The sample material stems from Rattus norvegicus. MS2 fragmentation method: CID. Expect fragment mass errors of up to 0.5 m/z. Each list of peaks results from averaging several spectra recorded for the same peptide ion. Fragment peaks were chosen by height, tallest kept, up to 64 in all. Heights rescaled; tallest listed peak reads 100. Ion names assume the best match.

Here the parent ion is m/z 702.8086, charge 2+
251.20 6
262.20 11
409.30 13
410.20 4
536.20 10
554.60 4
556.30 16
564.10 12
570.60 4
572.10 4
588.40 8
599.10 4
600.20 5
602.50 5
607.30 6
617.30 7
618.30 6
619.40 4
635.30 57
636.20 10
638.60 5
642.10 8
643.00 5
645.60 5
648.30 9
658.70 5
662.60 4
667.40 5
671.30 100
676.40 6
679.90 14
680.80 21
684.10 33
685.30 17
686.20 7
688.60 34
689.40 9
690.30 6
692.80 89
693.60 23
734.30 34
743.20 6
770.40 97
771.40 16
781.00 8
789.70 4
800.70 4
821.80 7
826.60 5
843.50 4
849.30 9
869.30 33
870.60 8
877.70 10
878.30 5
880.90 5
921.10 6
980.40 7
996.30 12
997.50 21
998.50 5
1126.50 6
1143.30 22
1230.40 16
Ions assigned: y2 +SR 262.20 | y3 +F 409.30 | y4 +M(ox) 556.30 | y5 +D 671.30 | y6 +V 770.40 | y7 +V 869.30 | y8 +Q 997.50 | y9^2+ +E 564.10 | b4 536.20 | b5 +V 635.30 | b6 +V 734.30 | b7 +D 849.30 | b8 +M(ox) 996.30 | b10 +FS 1230.40 | y8-17 980.40 | b5-18 617.30 | a2 251.20 | a5 607.30 | y3 isotope 410.20 | b5 isotope 636.20 | y6 isotope 771.40 | y8 isotope 998.50
Suggested sequence: DYEQVVDM(ox)FSR
Confidence: confident, 99%
Mods: oxidation on M8
Molecular formula: C60H89N15O22S
Explained intensity: 53%
Organism: Rattus norvegicus
Residues whose order the peaks leave open: D1-Y2